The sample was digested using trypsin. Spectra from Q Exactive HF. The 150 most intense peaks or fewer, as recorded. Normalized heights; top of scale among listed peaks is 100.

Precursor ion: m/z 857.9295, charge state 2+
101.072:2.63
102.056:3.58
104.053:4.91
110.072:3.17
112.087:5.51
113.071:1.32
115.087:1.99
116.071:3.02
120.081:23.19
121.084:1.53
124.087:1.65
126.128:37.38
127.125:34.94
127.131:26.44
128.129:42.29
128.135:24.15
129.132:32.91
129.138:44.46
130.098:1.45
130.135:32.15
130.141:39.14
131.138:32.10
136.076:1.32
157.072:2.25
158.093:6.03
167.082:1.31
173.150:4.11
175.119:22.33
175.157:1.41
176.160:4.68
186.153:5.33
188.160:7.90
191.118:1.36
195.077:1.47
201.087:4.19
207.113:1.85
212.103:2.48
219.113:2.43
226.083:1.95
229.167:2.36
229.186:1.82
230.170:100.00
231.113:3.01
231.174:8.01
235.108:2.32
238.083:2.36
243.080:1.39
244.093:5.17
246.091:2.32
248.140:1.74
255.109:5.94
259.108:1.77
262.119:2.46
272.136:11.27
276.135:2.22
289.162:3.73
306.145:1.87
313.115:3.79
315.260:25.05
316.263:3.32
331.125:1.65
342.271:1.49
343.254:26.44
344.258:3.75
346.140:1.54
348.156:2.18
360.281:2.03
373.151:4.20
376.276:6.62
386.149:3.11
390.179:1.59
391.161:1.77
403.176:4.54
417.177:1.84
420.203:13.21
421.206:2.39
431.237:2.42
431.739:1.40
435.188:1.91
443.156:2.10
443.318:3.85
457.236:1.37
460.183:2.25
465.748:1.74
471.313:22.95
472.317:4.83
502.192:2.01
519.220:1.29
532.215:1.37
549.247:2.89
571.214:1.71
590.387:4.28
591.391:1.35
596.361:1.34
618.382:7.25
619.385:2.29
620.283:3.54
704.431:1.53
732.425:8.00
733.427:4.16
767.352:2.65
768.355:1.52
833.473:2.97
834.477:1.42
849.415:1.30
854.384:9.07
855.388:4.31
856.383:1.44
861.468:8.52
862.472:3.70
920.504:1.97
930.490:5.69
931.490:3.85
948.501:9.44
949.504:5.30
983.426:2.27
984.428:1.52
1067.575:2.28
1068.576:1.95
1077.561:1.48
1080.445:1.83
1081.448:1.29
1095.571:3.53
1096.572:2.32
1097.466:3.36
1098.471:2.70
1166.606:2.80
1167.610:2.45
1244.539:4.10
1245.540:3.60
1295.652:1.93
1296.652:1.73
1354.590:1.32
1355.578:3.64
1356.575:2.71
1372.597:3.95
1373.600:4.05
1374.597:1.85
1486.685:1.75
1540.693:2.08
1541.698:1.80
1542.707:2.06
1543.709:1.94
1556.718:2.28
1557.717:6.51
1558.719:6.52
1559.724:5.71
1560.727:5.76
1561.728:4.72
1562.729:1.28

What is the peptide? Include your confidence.
(tmt)-IQFNESFAEMNR (99%)

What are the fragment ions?
m/z 101.072: Imm-Q
m/z 102.056: Imm-E
m/z 104.053: Imm-M
m/z 112.087: Imm-R-NH3
m/z 120.081: Imm-F
m/z 121.084: Imm-F iso1
m/z 126.128: tag reporter
m/z 127.125: tag reporter
m/z 127.131: tag reporter
m/z 128.129: tag reporter
m/z 128.135: tag reporter
m/z 129.132: tag reporter
m/z 129.138: tag reporter
m/z 130.135: tag reporter
m/z 130.141: tag reporter
m/z 131.138: tag reporter
m/z 158.093: y1-NH3
m/z 175.119: y1
m/z 191.118: internal-FA-CO
m/z 201.087: internal-AE
m/z 207.113: internal-SF-CO
m/z 219.113: internal-FA
m/z 226.083: internal-NE-H2O
m/z 230.170: cleaved tag
m/z 231.174: cleaved tag iso1
m/z 235.108: internal-SF
m/z 244.093: internal-NE
m/z 246.091: internal-MN
m/z 248.140: internal-QF-CO
m/z 262.119: internal-FN
m/z 272.136: y2-NH3
m/z 276.135: internal-QF
m/z 289.162: y2
m/z 306.145: internal-SFA
m/z 313.115: internal-NES-H2O
m/z 315.260: a1
m/z 316.263: a1 iso1
m/z 331.125: internal-NES
m/z 343.254: b1
m/z 344.258: b1 iso1
m/z 348.156: internal-FAE
m/z 373.151: internal-FNE-H2O
m/z 390.179: internal-QFN
m/z 391.161: internal-FNE
m/z 403.176: y3-NH3
m/z 420.203: y3
m/z 421.206: y3 iso1
m/z 435.188: internal-ESFA
m/z 443.318: a2
m/z 471.313: b2
m/z 472.317: b2 iso1
m/z 519.220: internal-QFNE
m/z 532.215: y4-NH3
m/z 549.247: y4
m/z 590.387: a3
m/z 591.391: a3 iso1
m/z 618.382: b3
m/z 619.385: b3 iso1
m/z 620.283: y5
m/z 704.431: a4
m/z 732.425: b4
m/z 733.427: b4 iso1
m/z 767.352: y6
m/z 768.355: y6 iso1
m/z 833.473: a5
m/z 834.477: a5 iso1
m/z 849.415: precursor-NH3^2
m/z 854.384: y7
m/z 855.388: y7 iso1
m/z 856.383: y7 iso2
m/z 861.468: b5
m/z 862.472: b5 iso1
m/z 920.504: a6
m/z 930.490: b6-H2O
m/z 931.490: b6-H2O iso1
m/z 948.501: b6
m/z 949.504: b6 iso1
m/z 983.426: y8
m/z 984.428: y8 iso1
m/z 1067.575: a7
m/z 1068.576: a7 iso1
m/z 1077.561: b7-H2O
m/z 1080.445: y9-NH3
m/z 1081.448: y9-NH3 iso1
m/z 1095.571: b7
m/z 1096.572: b7 iso1
m/z 1097.466: y9
m/z 1098.471: y9 iso1
m/z 1166.606: b8
m/z 1167.610: b8 iso1
m/z 1244.539: y10
m/z 1245.540: y10 iso1
m/z 1295.652: b9
m/z 1296.652: b9 iso1
m/z 1354.590: y11-H2O
m/z 1355.578: y11-NH3
m/z 1356.575: y11-NH3 iso1
m/z 1372.597: y11
m/z 1373.600: y11 iso1
m/z 1374.597: y11 iso2

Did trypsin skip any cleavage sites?
No site was missed.

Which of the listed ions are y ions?
y1, y2, y3, y4, y5, y6, y7, y8, y9, y10 and y11.